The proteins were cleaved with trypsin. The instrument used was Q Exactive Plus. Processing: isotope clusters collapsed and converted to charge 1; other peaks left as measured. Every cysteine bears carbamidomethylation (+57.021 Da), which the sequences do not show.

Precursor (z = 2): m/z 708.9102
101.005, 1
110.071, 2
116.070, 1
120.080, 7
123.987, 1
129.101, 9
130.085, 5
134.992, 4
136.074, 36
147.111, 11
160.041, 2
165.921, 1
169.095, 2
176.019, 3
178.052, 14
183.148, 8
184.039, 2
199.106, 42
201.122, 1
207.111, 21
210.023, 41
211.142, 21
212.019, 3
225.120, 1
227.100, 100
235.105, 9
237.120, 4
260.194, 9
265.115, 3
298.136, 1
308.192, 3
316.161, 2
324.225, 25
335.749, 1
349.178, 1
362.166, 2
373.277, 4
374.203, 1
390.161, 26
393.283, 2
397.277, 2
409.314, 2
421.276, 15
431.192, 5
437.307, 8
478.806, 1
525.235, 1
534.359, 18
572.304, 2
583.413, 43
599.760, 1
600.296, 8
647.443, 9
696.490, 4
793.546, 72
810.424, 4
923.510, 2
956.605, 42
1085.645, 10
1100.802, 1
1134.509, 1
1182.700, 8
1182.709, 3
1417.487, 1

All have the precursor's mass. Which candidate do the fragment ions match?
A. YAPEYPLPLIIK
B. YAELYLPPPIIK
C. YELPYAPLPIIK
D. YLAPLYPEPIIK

The answer is A, YAPEYPLPLIIK. Count of matched b and y ions: 12 for A, 5 for B, 4 for C and 3 for D.

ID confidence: firm
Peak labels:
129.101 y1-18
130.085 y1-17
136.074 immonium Y
147.111 y1
207.111 a2
235.105 b2
260.194 y2
298.136 internal-APE
308.192 internal-PLP
324.225 internal-LPL
373.277 y3
374.203 internal-YPL
390.161 internal-PEY
397.277 y7^2+
421.276 internal-PLPL
437.307 internal-LPLI
478.806 y8^2+
534.359 internal-PLPLI
583.413 y5
600.296 internal-PEYPL
647.443 internal-PLPLII
696.490 y6
793.546 y7
956.605 y8
1085.645 y9
1182.709 y10